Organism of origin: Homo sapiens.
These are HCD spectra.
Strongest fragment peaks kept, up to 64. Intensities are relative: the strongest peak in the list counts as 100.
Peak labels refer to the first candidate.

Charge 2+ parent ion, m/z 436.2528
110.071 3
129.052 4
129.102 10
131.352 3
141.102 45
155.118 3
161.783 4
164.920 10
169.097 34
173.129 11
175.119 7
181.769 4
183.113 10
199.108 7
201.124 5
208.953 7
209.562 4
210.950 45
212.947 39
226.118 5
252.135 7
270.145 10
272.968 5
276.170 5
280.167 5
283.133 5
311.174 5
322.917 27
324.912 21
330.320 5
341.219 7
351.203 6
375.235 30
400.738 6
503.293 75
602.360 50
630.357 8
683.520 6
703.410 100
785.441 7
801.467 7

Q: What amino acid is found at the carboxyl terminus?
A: Arginine (R)

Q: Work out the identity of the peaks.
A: y(1) 175.119; y(2) 276.170; y(3) 375.235; y(4) 503.293; y(5) 602.360; y(6) 703.410; y(7)^2+ 400.738; b(2) 169.097; b(3) 270.145; b(3)-H2O 252.135; b(4)-H2O 351.203; a(2) 141.102; int(TV-CO) 173.129; int(TV-H2O) 183.113; int(PT) 199.108; int(TV) 201.124

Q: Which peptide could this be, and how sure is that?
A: APTVQVTR (0.99)